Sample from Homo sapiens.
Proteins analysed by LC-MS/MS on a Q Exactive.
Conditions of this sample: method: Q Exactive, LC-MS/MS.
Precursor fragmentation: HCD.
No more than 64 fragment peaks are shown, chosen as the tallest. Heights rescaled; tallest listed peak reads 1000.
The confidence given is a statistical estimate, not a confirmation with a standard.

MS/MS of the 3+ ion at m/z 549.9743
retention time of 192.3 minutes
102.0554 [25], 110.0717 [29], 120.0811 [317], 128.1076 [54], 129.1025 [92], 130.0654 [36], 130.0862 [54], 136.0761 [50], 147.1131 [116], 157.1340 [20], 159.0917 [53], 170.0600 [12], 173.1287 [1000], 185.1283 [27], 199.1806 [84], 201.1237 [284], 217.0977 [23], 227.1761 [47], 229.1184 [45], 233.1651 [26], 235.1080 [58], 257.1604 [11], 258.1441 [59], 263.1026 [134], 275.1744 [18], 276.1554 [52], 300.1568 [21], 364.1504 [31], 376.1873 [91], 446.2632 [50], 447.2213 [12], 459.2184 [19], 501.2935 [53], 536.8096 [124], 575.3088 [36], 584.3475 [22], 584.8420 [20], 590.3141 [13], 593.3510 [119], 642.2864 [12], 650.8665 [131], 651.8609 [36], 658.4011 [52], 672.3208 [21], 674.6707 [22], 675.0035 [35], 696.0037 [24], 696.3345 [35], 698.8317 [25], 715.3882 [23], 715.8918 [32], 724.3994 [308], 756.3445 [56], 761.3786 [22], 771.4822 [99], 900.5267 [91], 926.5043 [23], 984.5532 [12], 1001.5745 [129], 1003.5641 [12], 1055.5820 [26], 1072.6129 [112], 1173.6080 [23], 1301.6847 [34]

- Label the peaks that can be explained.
  147.11 → y1 +K
275.17 → y2 +Q
658.40 → y5 +NRL
771.48 → y6 +L
900.53 → y7 +E
1001.57 → y8 +T
501.29 → y8^2
1072.61 → y9 +A
536.81 → y9^2
593.35 → y10^2 +I
650.87 → y11^2 +D
724.40 → y12^2 +F
201.12 → b2 +SI
129.10 → y1-18
130.09 → y1-17
257.16 → y2-18
258.14 → y2-17
984.55 → y8-17
1055.58 → y9-17
584.35 → y10-18^2
584.84 → y10-17^2
715.39 → y12-18^2
715.89 → y12-17^2
173.13 → a2
157.13 → internal IA-28
185.13 → internal IA
229.12 → internal DI
235.11 → internal FD-28
263.10 → internal FD
300.16 → internal DIA
376.19 → internal IFD
447.22 → internal FDIA
102.06 → E immonium
120.08 → F immonium

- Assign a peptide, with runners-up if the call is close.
  SIFDIATELNRLQK
Certainty: very strong

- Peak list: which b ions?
  b2.